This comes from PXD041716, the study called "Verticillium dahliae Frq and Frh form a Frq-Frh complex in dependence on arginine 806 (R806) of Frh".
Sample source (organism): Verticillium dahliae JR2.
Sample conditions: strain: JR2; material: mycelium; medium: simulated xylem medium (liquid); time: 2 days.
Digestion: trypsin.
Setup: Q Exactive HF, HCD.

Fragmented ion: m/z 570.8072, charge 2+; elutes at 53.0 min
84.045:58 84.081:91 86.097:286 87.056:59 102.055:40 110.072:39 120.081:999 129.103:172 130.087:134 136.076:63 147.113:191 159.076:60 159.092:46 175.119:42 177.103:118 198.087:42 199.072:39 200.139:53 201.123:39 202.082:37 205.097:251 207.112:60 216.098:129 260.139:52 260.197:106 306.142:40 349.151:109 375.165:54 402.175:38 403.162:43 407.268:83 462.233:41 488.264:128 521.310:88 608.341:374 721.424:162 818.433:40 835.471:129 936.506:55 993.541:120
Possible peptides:
* FGTNISNFLK (99%)
Calculated mass: 1139.5975 Da
Intensity explained: 88%
Organism: Verticillium dahliae
Neutral mass: 1139.600 Da
Peak identities: F immonium (120.08), y5 (608.34), L/I immonium (86.10), b2 (205.10), y1 (147.11), y1-H2O (129.10), y6 (721.42), y1-NH3 (130.09), int(TN) (216.10), y7 (835.47), y9-H2O++ (488.26), y9 (993.54), a2 (177.10), int(SNF) (349.15), y2 (260.20), K-NH3 immonium (84.08), y4 (521.31), y3 (407.27), int(GT) (159.08), N immonium (87.06), y8 (936.51), b4-NH3 (403.16), int(TN-H2O) (198.09), int(ISNF) (462.23), b3 (306.14), y7-NH3 (818.43), int(IS) (201.12), b4-H2O (402.18), int(SN) (202.08)